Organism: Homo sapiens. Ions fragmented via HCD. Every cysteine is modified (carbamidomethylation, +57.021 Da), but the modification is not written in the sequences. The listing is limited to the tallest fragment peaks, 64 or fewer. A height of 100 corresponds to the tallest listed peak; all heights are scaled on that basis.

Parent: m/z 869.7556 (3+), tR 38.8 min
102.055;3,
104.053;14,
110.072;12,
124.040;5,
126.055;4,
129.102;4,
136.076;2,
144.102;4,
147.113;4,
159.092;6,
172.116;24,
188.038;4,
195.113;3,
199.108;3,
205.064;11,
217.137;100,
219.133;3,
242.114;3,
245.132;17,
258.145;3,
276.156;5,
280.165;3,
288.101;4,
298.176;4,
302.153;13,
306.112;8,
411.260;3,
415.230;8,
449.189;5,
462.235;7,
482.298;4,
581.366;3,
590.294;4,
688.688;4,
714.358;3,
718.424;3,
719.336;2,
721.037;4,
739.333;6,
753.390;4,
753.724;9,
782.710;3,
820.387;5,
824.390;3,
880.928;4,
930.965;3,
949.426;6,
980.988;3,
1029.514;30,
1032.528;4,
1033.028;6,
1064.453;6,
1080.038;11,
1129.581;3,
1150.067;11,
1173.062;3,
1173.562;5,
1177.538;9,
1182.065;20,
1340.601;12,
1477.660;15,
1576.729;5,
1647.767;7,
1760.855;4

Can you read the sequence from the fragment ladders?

From precursor m/z 869.7556 and charge 3+, the neutral mass comes to 2606.245 Da.

The y ladder begins at 19.018 (water plus a proton) and is read from the C-terminus:
y1 147.113: +128.095 = K
y2 276.156: +129.043 = E
y3 462.235: +186.079 = W
y4 590.294: +128.059 = Q
y5 719.336: +129.042 = E
y6 820.387: +101.051 = T
y7 949.426: +129.039 = E
y8 1064.453: +115.027 = D
y9 1177.538: +113.085 = L/I
y10 1340.601: +163.063 = Y
y11 1477.660: +137.059 = H
y12 1576.729: +99.069 = V
y13 1647.767: +71.038 = A
y14 1760.855: +113.088 = L/I
Final y -> MH+: 846.40 = an unread stretch

b ladder, read from the N-terminal end, beginning with a proton (1.007):
b2 245.132: +244.125 = a gap that could be F + P, or L/I + M
b3 302.153: +57.021 = G
b4 449.189: +147.036 = M(+15.99)

b 449.189 plus y 1760.855 differs from the neutral mass plus two protons by 398.22 = an unread stretch

That gives [244.125 Da]GM[+15.9949][398.22 Da]LAVHYLDETEQWEK; these steps do not settle the rest. L stands for leucine or isoleucine, which have the same mass.

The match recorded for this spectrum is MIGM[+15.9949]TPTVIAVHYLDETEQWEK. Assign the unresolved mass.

244.125 Da is MI, whose residues add up to 244.125.
398.22 Da is TPTV, whose residues add up to 398.217.
The whole peptide comes to 2606.240 Da, against 2606.245 measured.

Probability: 99%
Peak annotations:
* 102.055 = imm. E
* 104.053 = imm. M
* 110.072 = imm. H
* 129.102 = y1-H2O
* 136.076 = imm. Y
* 147.113 = y1
* 159.092 = imm. W
* 199.108 = int. TP
* 205.064 = int. GM[+15.9949]
* 217.137 = a2
* 245.132 = b2
* 258.145 = y2-H2O
* 276.156 = y2
* 280.165 = int. PTV-H2O
* 288.101 = int. GM[+15.9949]T-H2O
* 298.176 = int. PTV
* 302.153 = b3
* 306.112 = int. GM[+15.9949]T
* 411.260 = int. PTVI
* 449.189 = b4
* 462.235 = y3
* 482.298 = int. PTVIA
* 581.366 = int. PTVIAV
* 590.294 = y4
* 719.336 = y5
* 739.333 = y11(2+)
* 820.387 = y6
* 824.390 = y13(2+)
* 880.928 = y14(2+)
* 949.426 = y7
* 980.988 = y16(2+)
* 1029.514 = y17(2+)
* 1064.453 = y8
* 1080.038 = y18(2+)
* 1150.067 = y20-CH4SO(2+)
* 1173.062 = y20-H2O(2+)
* 1173.562 = y20-NH3(2+)
* 1177.538 = y9
* 1182.065 = y20(2+)
* 1340.601 = y10
* 1477.660 = y11
* 1576.729 = y12
* 1647.767 = y13
* 1760.855 = y14